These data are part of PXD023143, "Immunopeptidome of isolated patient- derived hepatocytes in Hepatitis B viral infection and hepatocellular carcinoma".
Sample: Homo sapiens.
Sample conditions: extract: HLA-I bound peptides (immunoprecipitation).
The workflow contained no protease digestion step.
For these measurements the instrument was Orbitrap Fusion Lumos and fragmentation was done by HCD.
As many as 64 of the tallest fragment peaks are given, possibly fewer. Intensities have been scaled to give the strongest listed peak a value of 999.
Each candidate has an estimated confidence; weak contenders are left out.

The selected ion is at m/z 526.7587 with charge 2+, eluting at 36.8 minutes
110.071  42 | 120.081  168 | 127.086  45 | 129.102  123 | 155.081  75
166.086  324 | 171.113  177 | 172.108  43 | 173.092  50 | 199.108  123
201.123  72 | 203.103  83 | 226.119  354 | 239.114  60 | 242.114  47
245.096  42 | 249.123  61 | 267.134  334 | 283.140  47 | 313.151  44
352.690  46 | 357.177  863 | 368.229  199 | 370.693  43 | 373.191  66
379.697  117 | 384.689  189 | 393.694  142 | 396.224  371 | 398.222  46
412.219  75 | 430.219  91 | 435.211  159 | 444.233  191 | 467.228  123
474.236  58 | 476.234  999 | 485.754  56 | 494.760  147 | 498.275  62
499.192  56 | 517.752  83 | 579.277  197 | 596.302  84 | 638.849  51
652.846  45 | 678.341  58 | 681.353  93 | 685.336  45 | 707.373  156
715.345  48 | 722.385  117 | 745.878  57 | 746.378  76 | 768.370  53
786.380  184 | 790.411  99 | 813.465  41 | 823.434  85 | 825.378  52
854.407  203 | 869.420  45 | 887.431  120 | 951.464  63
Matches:
1) TPM(ox)KPGSATF (99%)
Chemical formula: C46H73N11O15S; Calculated mass: 1051.5008 Da; Precursor mass error: +1.9 ppm; Explained intensity: 59%; Organism: Homo sapiens; Measured neutral mass: 1051.503 Da; Residues whose order the peaks leave open: P5-S7
Interpreted peaks: {"476.234": "y9^2", "267.134": "y2", "166.086": "y1", "854.407": "y8", "579.277": "y6", "444.233": "y9-CH4SO^2", "384.689": "b8-H2O^2", "786.380": "b8", "171.113": "a2", "120.081": "imm F", "435.211": "b9-H2O^2", "707.373": "y7", "494.760": "p-CH4SO^2", "393.694": "b8^2", "199.108": "b2", "467.228": "y9-H2O^2", "887.431": "b9", "722.385": "b8-CH4SO", "790.411": "y8-CH4SO", "823.434": "b9-CH4SO", "517.752": "p-H2O^2", "155.081": "int(PG)", "373.191": "int(PM(ox)K)", "951.464": "y9", "249.123": "y2-H2O", "474.236": "b4", "768.370": "b8-H2O", "173.092": "int(AT)", "715.345": "b7", "242.114": "int(PGS)", "869.420": "b9-H2O", "127.086": "int(PG-CO)", "313.151": "int(PGSA)", "245.096": "int(PM(ox))"}